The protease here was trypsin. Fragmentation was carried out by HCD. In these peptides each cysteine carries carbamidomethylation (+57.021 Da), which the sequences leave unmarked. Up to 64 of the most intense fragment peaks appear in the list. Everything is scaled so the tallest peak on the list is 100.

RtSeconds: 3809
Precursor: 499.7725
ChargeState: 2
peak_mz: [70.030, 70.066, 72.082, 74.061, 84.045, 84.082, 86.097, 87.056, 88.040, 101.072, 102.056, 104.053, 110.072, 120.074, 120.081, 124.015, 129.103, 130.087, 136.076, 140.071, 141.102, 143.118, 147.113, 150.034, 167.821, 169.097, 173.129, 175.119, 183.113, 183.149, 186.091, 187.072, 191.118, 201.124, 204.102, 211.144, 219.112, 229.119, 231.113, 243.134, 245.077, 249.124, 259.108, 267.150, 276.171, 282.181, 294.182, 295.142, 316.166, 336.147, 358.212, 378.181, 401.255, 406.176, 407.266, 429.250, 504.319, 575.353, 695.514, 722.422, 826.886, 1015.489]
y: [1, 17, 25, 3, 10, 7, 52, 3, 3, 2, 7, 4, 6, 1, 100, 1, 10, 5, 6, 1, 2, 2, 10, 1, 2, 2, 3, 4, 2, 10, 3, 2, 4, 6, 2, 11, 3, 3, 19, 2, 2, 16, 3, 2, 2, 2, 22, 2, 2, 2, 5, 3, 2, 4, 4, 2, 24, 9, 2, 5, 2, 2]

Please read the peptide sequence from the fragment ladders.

Precursor m/z 499.7725, charge 2+, neutral mass 997.530 Da.

y series, read from the C-terminus, starting from water plus a proton (19.018):
y1 147.113: +128.095 = K
y2 294.182: +147.069 = F
y3 407.266: +113.084 = L/I
y4 504.319: +97.053 = P
y5 575.353: +71.034 = A
y6 722.422: +147.069 = F
MH+ exceeds the last y ion by 276.12, corresponding to a gap, perhaps E + F

Partial sequence: {276.12}FAPLFK. Any L could be I.

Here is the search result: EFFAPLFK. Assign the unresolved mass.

276.12 Da is EF, whose residues add up to 276.111.
The whole peptide comes to 997.527 Da, against 997.530 measured.

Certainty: 99%
Fragment ions: imm(P) = 70.066, imm(E-18) = 84.045, imm(K-17) = 84.082, imm(L/I) = 86.097, a1 = 102.056, imm(F) = 120.081, y1-18 = 129.103, y1-17 = 130.087, internal-AP-28 = 141.102, y1 = 147.113, internal-AP = 169.097, internal-PL-28 = 183.149, internal-FA-28 = 191.118, internal-PL = 211.144, internal-FA = 219.112, a2 = 249.124, b2-18 = 259.108, internal-FF-28 = 267.150, y2-18 = 276.171, internal-APL = 282.181, y2 = 294.182, internal-FF = 295.142, internal-FAP = 316.166, internal-PLF = 358.212, b3-18 = 406.176, y3 = 407.266, internal-FAPL = 429.250, y4 = 504.319, y5 = 575.353, y6 = 722.422